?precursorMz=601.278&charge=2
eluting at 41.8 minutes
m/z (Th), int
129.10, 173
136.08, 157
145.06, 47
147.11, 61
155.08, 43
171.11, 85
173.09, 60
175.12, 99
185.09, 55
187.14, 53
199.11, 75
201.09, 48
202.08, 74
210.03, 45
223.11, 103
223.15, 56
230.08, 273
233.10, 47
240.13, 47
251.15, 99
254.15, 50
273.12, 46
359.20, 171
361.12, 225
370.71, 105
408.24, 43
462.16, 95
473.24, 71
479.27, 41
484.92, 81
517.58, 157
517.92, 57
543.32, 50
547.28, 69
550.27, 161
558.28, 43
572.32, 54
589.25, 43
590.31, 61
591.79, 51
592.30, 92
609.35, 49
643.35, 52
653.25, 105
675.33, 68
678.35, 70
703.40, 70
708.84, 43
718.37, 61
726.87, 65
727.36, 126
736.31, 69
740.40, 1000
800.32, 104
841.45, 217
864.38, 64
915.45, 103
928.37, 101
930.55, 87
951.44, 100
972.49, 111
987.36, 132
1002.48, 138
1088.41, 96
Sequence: NDMTPAVNPSR
Estimated probability: 90%
Other candidates: none
Bond coverage: 8 of 10
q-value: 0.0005
Neutral mass: 1200.541 Da
Specificity: one end was not made by the enzyme
Residues whose order the peaks leave open: N1-D2, P9-S10
Explained peaks: y1 (175.12), y3 (359.20), y4 (473.24), y5 (572.32), y6 (643.35), y7 (740.40), y7++ (370.71), y8 (841.45), y9 (972.49), b2 (230.08), b3 (361.12), b4 (462.16), a2 (202.08)

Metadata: The biological source of the sample is Cricetulus griseus. The sample: strain: CHO-K1 (monoclonal antibody producing); material: cells; medium: SFM-II; treatment: temperature shift to 31 °C. Protein digestion was performed with trypsin. Data were collected with HCD fragmentation on Orbitrap Eclipse.